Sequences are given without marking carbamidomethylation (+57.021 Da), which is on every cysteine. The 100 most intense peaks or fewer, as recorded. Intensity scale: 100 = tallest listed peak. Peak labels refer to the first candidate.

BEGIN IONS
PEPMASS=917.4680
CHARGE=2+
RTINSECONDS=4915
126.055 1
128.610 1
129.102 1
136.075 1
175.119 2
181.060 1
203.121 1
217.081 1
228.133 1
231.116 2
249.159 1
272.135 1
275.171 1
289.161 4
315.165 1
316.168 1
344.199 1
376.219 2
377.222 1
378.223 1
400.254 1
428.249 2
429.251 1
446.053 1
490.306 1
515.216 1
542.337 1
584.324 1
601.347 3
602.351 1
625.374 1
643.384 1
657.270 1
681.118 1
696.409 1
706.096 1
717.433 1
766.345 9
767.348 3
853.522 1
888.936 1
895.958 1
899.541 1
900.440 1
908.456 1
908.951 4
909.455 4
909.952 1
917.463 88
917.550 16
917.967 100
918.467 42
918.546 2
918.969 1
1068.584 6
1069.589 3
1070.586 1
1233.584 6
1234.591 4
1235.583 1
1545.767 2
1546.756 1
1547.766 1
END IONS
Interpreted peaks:
175.119  y1 +R
289.161  y2 +N
766.345  y6
1233.584  y11
231.116  b2 +MV
344.199  b3 +L
601.347  b5 +TR
1068.584  b10
1545.767  b14
272.135  y2-NH3
515.216  y4-NH3
584.324  b5-NH3
203.121  a2
908.456  precursor-H2O 2+
908.951  precursor-NH3 2+
917.463  precursor 2+
136.075  immonium Y
602.351  b5 M+1
767.348  y6 M+1
909.455  precursor-NH3 2+ M+1
909.952  precursor-NH3 2+ M+2
917.967  precursor 2+ M+1
918.467  precursor 2+ M+2
918.969  precursor 2+ M+3
1069.589  b10 M+1
1070.586  b10 M+2
1234.591  y11 M+1
Best hit: MVLTRPIAADAYNENR (prob. 0.90)
Mods: none; Formula: C78H128N24O25S; Backbone bonds with an ion: 6 of 15; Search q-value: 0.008; Observed mass: 1832.921 Da; Residues the ladder does not order: M1-V2, T4-R5, P6-D10, A11-E14

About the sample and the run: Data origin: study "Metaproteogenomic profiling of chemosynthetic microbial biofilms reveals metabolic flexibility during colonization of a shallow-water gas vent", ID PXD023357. Proteins were subjected to digestion with trypsin.